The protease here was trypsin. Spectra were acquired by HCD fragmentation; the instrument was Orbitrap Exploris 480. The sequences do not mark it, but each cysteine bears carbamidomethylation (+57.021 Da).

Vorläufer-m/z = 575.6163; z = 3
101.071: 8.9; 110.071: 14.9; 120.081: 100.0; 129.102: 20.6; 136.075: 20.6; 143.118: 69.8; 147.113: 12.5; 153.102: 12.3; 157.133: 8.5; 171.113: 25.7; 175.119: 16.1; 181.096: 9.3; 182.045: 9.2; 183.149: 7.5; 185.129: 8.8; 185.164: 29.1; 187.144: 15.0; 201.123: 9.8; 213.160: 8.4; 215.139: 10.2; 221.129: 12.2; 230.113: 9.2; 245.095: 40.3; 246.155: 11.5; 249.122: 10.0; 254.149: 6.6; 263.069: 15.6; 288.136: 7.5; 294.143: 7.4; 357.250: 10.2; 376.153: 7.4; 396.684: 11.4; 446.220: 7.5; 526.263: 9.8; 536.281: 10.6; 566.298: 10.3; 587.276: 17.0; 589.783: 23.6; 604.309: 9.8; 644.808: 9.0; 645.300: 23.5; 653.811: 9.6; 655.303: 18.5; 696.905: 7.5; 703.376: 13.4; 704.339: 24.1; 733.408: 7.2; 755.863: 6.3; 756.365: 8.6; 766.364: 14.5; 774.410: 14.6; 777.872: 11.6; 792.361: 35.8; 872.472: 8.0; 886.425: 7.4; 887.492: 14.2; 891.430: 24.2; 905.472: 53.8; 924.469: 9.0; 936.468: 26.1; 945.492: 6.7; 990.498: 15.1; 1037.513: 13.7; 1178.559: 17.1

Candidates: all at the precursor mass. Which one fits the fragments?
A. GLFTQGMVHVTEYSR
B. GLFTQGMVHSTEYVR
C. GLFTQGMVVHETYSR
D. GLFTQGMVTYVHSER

Answer C: GLFTQGMVVHETYSR. Number of matched b and y ions: 12 for A, 13 for B, 15 for C and 11 for D.

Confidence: 99%
Interpreted peaks:
120.081 immonium F
143.118 a2+
792.361 y6+
171.113 b2+
891.430 y7+
704.339 y12++
589.783 y10++
645.300 y11-NH3++
136.075 immonium Y
655.303 y5+
1178.559 y10+
587.276 b6-NH3+
175.119 y1+
990.498 y8+
110.071 immonium H
153.102 b2-H2O+
221.129 int FT-CO
777.872 y13++
396.684 y6++
249.122 int FT
604.309 b6+
526.263 y4+
653.811 y11++
230.113 int TQ
644.808 y11-H2O++
101.071 immonium Q
288.136 int GMV
446.220 y7++